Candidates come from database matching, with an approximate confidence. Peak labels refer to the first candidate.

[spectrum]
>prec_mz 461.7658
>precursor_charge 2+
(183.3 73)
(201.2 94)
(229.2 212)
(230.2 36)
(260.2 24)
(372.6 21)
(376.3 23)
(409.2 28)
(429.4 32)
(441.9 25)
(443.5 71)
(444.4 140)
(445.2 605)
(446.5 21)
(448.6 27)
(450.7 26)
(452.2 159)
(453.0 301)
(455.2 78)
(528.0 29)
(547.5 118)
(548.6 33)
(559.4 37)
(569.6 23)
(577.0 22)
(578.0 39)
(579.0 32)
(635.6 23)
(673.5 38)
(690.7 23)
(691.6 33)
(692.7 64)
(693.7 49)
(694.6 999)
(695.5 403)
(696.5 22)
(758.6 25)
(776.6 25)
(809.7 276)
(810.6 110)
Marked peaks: y2+ +LK (260.2), y5+ +SSI (547.5), y6+ +F (694.6), y7+ +D (809.7), b2+ +ID (229.2), b3+ +F (376.3), b7+ (776.6), b4-H2O+ (445.2), b7-H2O+ (758.6), a2+ (201.2), p-H2O++ (453.0), y5+ iso1 (548.6), y6+ iso1 (695.5), y7+ iso1 (810.6)
Possible sequences:
  IDFSSILK, 0.98
Molecular formula: C43H71N9O13; Share of listed intensity explained: 73%; Organism: Selaginella moellendorffii; Neutral mass: 921.517 Da; Order not shown by the fragments: S4-I6

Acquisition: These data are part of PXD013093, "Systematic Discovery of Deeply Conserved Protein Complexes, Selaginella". Organism(s): Selaginella moellendorffii. Enzyme: trypsin. The data come from Orbitrap Fusion Lumos. Fragment tolerance: 0.5 m/z.